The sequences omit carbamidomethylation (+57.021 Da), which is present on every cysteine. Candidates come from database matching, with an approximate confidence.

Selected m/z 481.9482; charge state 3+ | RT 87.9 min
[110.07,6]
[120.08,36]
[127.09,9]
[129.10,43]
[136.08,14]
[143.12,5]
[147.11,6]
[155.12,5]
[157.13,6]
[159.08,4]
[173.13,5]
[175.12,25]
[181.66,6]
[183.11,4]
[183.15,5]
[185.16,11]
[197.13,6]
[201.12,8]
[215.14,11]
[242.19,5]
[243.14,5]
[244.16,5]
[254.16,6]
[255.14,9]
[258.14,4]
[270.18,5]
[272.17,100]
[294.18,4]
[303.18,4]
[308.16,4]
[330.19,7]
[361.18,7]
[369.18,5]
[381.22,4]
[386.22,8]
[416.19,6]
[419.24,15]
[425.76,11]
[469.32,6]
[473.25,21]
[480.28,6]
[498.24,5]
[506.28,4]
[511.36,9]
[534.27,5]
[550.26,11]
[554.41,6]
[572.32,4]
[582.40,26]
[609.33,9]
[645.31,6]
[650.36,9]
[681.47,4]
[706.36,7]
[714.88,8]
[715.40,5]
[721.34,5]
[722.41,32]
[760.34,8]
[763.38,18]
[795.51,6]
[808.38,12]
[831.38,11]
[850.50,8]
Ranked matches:
#1 KAVVIAVGGVYDPR 99%
Chemical formula: C66H110N18O18 | Mass error: -1.2 ppm | Explained intensity: 36% | Taxon: Mycobacterium tuberculosis | Neutral mass: 1442.823 Da
Marked peaks: imm(Y) = 136.08, y1 = 175.12, b2-17 = 183.11, y2-17 = 255.14, internal-AVV = 270.18, y2 = 272.17, y3-18 = 369.18, b5 = 511.36, y4 = 550.26, a6 = 554.41, b6 = 582.40, b7 = 681.47, y6 = 706.36, y7 = 763.38, b9 = 795.51
Likely co-fragmented peptide: IKLEVSFK [z=2] - y1 = 147.11, b2 = 242.19, y2 = 294.18, y3 = 381.22, y5 = 609.33, y6 = 722.41, y7 = 850.50

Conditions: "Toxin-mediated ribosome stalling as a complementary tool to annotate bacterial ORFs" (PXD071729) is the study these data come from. Taxonomy: Mycobacterium tuberculosis H37Rv. Enzyme: trypsin. Instrument = Orbitrap Eclipse.